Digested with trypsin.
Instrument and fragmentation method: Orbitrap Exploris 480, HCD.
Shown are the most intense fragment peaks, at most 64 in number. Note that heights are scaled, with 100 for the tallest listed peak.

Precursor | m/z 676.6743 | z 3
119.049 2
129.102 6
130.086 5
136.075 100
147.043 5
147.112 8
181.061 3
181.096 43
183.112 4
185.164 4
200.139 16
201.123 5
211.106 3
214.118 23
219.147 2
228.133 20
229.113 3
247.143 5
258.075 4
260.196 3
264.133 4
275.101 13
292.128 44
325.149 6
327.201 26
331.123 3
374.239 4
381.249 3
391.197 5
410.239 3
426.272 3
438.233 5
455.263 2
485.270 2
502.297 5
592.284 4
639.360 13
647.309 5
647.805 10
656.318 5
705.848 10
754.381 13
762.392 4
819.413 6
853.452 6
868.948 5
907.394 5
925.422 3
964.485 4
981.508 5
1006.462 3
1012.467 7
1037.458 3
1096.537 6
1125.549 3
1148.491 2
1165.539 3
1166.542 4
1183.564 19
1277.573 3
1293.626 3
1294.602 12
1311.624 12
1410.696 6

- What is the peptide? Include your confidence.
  {"YQVNLVQSDQVDHQNLK": "confident"}

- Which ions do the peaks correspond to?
  y1-H2O	129.102
y1-NH3	130.086
imm(Y)	136.075
y1	147.112
int QV-CO	200.139
int VN	214.118
int QV	228.133
y2	260.196
a2	264.133
b2-NH3	275.101
b2	292.128
int VNL	327.201
int QSD	331.123
y3	374.239
b3	391.197
int VNLV	426.272
int QVNL	455.263
y4-NH3	485.270
y4	502.297
y10 2+	592.284
y5	639.360
y11-H2O 2+	647.309
y11-NH3 2+	647.805
y11 2+	656.318
y12 2+	705.848
y6	754.381
y13 2+	762.392
y14 2+	819.413
y7	853.452
y15 2+	868.948
y8-NH3	964.485
y8	981.508
y9	1096.537
y10-NH3	1166.542
y10	1183.564
y11-H2O	1293.626
y11-NH3	1294.602
y11	1311.624
y12	1410.696

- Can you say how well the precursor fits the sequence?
  Theory gives m/z 676.6763; the error is then -3.0 ppm.

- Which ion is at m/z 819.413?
  The annotation at m/z 819.413 is y14 2+, which stands for the last 14 residues (NLVQSDQVDHQNLK), charge 2+.

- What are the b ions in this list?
  b2 and b3.

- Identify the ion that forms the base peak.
  Peak at m/z 136.075, assigned imm(Y): the immonium ion of tyrosine.